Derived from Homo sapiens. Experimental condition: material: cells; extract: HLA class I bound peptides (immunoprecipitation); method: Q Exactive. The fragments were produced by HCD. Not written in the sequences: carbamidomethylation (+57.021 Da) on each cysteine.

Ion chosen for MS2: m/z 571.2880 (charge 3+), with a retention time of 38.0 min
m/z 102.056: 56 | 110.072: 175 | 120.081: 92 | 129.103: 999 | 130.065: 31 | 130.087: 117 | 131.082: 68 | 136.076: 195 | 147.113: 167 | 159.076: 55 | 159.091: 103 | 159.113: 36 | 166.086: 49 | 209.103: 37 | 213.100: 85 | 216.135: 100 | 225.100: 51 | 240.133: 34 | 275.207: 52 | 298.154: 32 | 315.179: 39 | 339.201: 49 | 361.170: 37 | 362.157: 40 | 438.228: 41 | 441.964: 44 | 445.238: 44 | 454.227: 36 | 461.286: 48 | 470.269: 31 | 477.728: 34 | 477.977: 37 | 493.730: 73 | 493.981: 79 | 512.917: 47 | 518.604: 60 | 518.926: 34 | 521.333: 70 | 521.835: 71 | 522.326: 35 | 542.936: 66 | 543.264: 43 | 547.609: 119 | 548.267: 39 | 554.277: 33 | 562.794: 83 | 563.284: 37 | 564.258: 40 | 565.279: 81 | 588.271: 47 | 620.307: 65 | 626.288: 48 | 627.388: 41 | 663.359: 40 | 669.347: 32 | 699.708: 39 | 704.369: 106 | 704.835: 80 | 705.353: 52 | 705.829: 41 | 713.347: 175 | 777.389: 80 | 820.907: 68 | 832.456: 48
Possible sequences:
- ASKWDYEKNEWKK [99%]
Formula: C79H114N20O23 | Calculated mass: 1710.8366 Da | Intensity explained: 58% | Cleavages seen: 10 of 12 | Protein match: Cytochrome c oxidase subunit 4 isoform 1, mitochondrial (COX4I1, P13073) | Position in protein: 157-169 | Precursor neutral mass: 1710.842 Da | Order not fixed by the main ion series: Y6-E7, N9-E10
Labelled peaks:
y1-H2O+: 129.103
imm Y: 136.076
y10++: 713.347
y1+: 147.113
y12+++: 547.609
y1-NH3+: 130.087
y5+: 704.369
imm W: 159.091
y8++: 562.794
prec-H2O+++: 565.279
y10-NH3++: 704.835
y11++: 777.389
a2+: 131.082
y12++: 820.907
y9++: 620.307
imm E: 102.056
b2+: 159.076
y2+: 275.207
b10++: 626.288
y3+: 461.286
y6+: 832.456
b5+: 588.271
y8-NH3++: 554.277